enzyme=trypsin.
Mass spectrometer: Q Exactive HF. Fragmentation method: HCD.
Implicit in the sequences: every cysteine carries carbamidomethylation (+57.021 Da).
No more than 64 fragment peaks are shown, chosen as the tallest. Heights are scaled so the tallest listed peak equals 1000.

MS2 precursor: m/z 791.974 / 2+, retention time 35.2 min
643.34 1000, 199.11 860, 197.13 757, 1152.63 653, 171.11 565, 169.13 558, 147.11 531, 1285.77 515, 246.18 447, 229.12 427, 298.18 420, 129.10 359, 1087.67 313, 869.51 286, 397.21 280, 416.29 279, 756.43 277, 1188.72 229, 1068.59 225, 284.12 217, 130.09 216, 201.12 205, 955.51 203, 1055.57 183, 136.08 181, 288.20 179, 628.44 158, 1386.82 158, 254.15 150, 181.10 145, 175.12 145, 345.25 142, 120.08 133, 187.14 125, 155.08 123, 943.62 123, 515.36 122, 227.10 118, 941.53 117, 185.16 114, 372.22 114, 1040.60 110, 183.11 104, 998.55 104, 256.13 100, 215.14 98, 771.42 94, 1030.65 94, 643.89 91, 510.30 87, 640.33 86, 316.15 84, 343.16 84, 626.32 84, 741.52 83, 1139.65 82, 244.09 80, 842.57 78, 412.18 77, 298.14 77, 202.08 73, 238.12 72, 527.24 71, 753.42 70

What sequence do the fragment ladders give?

The precursor ion at m/z 791.974 carries charge 2+, so its neutral mass is 1581.933 Da.

y series | from C-terminus | start H2O + H+ (19.018):
y1 147.11: +128.09 = K
y2 246.18: +99.07 = V
y3 345.25: +99.07 = V
y4 416.29: +71.04 = A
y5 515.36: +99.07 = V
y6 628.44: +113.08 = L/I
y7 741.52: +113.08 = L/I
y8 842.57: +101.05 = T
y9 943.62: +101.05 = T
y10 1030.65: +87.03 = S
y11 1087.67: +57.02 = G
y12 1188.72: +101.05 = T
y13 1285.77: +97.05 = P
y14 1386.82: +101.05 = T
End of the y ladder to MH+: 196.12 = a gap that fits P + V (order open)

b series, read from the N-terminus, starting from a proton (1.007):
b2 197.13: +196.12 = a gap that fits P + V (order open)
b3 298.18: +101.05 = T
b 640.33: +342.15 = a gap of unknown composition
b 955.51: +315.18 = a gap of unknown composition
b 1068.59: +113.08 = L/I

Sequence with mass gaps: (196.12 Da)TPTGSTTLLVAVVK. Leu and Ile weigh the same, so both are written L.

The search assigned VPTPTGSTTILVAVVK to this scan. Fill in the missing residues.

Gap 196.12 -> VP (196.121)
The whole peptide comes to 1581.934 Da, against 1581.933 measured.

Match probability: 99%
Interpreted peaks: y1-H2O+ = 129.10, y1-NH3+ = 130.09, y1+ = 147.11, a2+ = 169.13, internal-VA = 171.11, internal-PT-H2O = 181.10, internal-TI-CO = 187.14, b2+ = 197.13, internal-PT = 199.11, internal-TI = 215.14, internal-PTG-H2O = 238.12, y2+ = 246.18, internal-PTG = 256.13, b3+ = 298.18, internal-PTGS = 343.16, y3+ = 345.25, internal-PTPT = 397.21, y4+ = 416.29, y5+ = 515.36, y6+ = 628.44, b7+ = 640.33, y7+ = 741.52, y8+ = 842.57, y9+ = 943.62, b10+ = 955.51, y10+ = 1030.65, a11+ = 1040.60, b11+ = 1068.59, y11+ = 1087.67, y12+ = 1188.72, y13+ = 1285.77, y14+ = 1386.82
Another precursor seems to contribute: LDSNPGELIPEELR [z=2] - y1+ = 175.12, b2+ = 229.12, y2+ = 288.20, b3+ = 316.15, b5+ = 527.24, y5+ = 643.34, y6+ = 756.43, y7+ = 869.51, y8+ = 998.55, y9+ = 1055.57, y10+ = 1152.63